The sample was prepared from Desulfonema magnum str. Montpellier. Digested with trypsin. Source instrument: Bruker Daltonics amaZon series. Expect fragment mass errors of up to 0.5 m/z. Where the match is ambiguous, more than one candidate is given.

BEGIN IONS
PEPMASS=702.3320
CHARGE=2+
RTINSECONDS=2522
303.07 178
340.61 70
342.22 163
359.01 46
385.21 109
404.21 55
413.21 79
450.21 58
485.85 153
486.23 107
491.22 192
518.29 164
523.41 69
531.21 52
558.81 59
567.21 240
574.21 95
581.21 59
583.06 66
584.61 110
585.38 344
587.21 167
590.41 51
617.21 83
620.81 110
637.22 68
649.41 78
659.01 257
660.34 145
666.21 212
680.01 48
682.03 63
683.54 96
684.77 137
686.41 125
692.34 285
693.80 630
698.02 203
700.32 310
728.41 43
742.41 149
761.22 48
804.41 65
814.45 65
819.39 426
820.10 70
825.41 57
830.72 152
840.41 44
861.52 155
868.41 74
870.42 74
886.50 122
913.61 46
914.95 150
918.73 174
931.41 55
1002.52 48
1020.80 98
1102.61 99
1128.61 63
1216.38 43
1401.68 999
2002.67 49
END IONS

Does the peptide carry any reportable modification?
No, none to report.

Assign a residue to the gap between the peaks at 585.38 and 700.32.
Difference 114.94, in line with aspartate (D) (residue mass 115.03).

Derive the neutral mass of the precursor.
From (m/z − 1.00728) × 2 we get 1402.649 Da.

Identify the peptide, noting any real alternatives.
1) VADVTVDGESQGAR (prob. 99%)

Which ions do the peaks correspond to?
- 303.07: y3
- 385.21: b4
- 413.21: y4-H2O
- 486.23: b5
- 518.29: y5
- 567.21: b6-H2O
- 585.38: b6
- 617.21: y12^2
- 686.41: y7-H2O
- 693.80: p-H2O^2
- 700.32: b7
- 819.39: y8
- 868.41: b9-H2O
- 886.50: b9
- 918.73: y9
- 1002.52: y10-NH3

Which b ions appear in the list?
b4, b5, b6, b7 and b9.

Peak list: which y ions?
y3, y5, y8, y9 and y12.

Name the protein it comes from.
Dockerin domain-containing protein (dnm_047070, A0A975BPF7), residues 214 to 227.

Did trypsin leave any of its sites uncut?
Zero.